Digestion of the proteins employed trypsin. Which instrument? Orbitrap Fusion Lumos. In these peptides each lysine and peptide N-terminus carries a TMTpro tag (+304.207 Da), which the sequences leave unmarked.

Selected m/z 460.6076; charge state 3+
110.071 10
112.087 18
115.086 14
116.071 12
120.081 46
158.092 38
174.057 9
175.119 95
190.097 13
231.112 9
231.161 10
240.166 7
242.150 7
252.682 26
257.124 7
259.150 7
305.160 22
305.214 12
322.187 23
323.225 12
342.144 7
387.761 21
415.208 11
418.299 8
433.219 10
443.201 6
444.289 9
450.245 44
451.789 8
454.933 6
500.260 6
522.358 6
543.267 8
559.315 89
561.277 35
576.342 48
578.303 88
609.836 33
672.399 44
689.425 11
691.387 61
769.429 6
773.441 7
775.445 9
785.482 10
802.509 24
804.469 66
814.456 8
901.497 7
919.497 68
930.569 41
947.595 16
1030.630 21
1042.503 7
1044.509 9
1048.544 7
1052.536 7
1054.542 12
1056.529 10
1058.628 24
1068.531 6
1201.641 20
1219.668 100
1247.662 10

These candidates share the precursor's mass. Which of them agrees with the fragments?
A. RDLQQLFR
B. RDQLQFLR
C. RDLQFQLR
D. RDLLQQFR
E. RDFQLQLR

D, namely RDLLQQFR. Matching b and y ions: 9 for A, 5 for B, 7 for C, 13 for D and 5 for E.

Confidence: secure, 99%
Marked peaks: 112.087 is immonium R-NH3; 120.081 is immonium F; 158.092 is y_1-NH3; 175.119 is y_1; 231.161 is b_1 2+; 242.150 is LQ internal; 257.124 is QQ internal; 305.160 is y_2-NH3; 305.214 is tag ion; 322.187 is y_2; 433.219 is y_3-NH3; 450.245 is y_3; 454.933 is p-NH3 3+; 559.315 is b_2-NH3; 561.277 is y_4-NH3; 576.342 is b_2; 578.303 is y_4; 672.399 is b_3-NH3; 689.425 is b_3; 691.387 is y_5; 785.482 is b_4-NH3; 802.509 is b_4; 804.469 is y_6; 919.497 is y_7; 930.569 is b_5; 1030.630 is a_6; 1058.628 is b_6